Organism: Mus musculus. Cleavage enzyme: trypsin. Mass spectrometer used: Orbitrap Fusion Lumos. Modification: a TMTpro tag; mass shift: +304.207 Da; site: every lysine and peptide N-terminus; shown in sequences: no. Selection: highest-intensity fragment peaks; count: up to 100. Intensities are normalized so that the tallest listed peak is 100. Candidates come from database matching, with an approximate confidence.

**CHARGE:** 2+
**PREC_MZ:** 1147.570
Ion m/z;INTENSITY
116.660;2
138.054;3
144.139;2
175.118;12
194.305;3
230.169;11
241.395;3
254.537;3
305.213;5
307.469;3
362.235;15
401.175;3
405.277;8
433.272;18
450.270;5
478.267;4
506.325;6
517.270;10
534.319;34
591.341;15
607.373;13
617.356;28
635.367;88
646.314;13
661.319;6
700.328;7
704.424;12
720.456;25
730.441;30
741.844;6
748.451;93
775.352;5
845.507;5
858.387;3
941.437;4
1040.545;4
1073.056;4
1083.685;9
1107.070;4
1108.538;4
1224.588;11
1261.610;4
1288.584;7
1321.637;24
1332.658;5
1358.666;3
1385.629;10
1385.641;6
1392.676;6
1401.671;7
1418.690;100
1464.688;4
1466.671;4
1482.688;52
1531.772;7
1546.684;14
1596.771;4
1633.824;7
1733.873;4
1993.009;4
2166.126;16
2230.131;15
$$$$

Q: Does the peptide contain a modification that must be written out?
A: Yes, the peptide has oxidation on M11 and oxidation on M12.

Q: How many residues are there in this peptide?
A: 18 residues long.

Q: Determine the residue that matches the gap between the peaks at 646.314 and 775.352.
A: A gap of 129.038 fits glutamate (E), residue mass 129.043.

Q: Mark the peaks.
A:
- 748.451: b5+
- 635.367: b4+
- 1482.688: y13-CH4SO+
- 534.319: b3+
- 730.441: b5-H2O+
- 617.356: b4-H2O+
- 720.456: a5+
- 433.272: b2+
- 362.235: b1+
- 1546.684: y13+
- 646.314: y5+
- 607.373: a4+
- 175.118: y1+
- 517.270: y4+
- 1385.629: y12-CH4SO+
- 405.277: a2+
- 1288.584: y11-CH4SO+
- 506.325: a3+
- 775.352: y6+
- 845.507: b6+
- 305.213: tag ion
- 478.267: int(PPPSV)
- 401.175: y3-NH3+

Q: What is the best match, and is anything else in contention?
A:
1. GATTLPPPSVM(ox)M(ox)EEVNER (confidence 99%)